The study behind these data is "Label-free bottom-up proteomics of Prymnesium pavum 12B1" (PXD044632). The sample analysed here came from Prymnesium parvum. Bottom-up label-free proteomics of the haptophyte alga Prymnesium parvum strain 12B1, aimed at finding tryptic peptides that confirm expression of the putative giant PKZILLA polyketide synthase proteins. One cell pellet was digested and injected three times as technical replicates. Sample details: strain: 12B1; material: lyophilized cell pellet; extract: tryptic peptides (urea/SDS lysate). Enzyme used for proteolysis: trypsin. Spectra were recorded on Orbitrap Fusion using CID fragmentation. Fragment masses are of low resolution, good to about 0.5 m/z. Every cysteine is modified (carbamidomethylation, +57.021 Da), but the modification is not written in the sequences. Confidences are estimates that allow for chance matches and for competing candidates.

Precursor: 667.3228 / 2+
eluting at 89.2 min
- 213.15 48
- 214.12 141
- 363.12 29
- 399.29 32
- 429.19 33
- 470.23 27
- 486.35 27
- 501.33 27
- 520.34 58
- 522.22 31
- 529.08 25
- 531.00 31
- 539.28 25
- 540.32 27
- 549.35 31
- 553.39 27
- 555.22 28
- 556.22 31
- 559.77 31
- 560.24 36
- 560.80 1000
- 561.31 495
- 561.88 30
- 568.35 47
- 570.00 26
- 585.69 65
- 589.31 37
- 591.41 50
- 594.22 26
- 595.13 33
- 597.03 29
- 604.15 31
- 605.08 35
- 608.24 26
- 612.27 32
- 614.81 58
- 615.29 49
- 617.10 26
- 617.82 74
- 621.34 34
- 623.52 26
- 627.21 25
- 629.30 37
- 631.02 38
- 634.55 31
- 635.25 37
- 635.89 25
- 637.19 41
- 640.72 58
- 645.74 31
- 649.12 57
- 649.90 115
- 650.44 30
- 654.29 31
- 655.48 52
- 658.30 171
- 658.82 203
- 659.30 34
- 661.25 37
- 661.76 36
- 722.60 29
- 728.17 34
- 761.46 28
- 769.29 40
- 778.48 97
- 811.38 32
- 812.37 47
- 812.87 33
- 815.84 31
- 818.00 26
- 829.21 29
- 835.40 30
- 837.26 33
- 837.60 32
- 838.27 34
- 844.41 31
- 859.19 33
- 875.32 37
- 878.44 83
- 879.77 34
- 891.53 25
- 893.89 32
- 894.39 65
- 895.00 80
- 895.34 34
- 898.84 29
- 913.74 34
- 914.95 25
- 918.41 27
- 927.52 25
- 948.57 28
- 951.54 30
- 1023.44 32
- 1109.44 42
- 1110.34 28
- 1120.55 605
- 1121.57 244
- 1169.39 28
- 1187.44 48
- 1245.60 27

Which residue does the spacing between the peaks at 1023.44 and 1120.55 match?
The gap amounts to 97.11; the matching residue is proline (P) at residue mass 97.05.

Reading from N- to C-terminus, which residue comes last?
The residue is lysine (K).

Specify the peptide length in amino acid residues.
11 residues long.

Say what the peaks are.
[(520.34, "y4"), (621.34, "y5"), (1023.44, "y8"), (1120.55, "y9"), (560.80, "y9^2+"), (214.12, "b2"), (612.27, "b5"), (1187.44, "b10"), (658.30, "p-H2O^2+"), (1121.57, "y9 13C")]

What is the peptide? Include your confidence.
VNPWDTTELMK (99%)